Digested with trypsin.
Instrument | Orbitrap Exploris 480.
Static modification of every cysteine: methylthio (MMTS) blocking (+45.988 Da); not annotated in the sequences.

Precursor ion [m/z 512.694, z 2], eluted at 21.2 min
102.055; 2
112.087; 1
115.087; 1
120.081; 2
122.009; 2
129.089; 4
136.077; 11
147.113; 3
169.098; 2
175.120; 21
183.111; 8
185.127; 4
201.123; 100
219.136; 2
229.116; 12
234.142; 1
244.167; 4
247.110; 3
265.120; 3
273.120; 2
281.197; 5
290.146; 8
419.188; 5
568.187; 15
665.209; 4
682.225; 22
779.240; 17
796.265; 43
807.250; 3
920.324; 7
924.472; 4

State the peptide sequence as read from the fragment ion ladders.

The precursor, m/z 512.694 with charge state 2+, has neutral mass 1023.373 Da.

y series, C-terminal end first, starting from the mass of water plus a proton (19.018):
y1 175.120: +156.102 = R
y2 290.146: +115.026 = D
y3 419.188: +129.042 = E
y4 568.187: +148.999 = C(+45.99)
y5 682.225: +114.038 = N
y6 796.265: +114.040 = N
MH+ - last y ion: 228.12 = maybe D + L/I, or E + V; order not shown

Sequence with mass gaps: [gap 228.12]NNCEDR.

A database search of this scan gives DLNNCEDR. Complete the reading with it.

228.12: DL, 228.111 by calculation
Calculated mass 1023.375 Da; observed 1023.373 Da.

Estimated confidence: 99%
Matched peaks: 175.120 = y1, 290.146 = y2, 419.188 = y3, 568.187 = y4, 682.225 = y5, 796.265 = y6, 229.116 = b2, 273.120 = y2-NH3, 665.209 = y5-NH3, 779.240 = y6-NH3, 201.123 = a2, 102.055 = Imm-E, 112.087 = Imm-R-NH3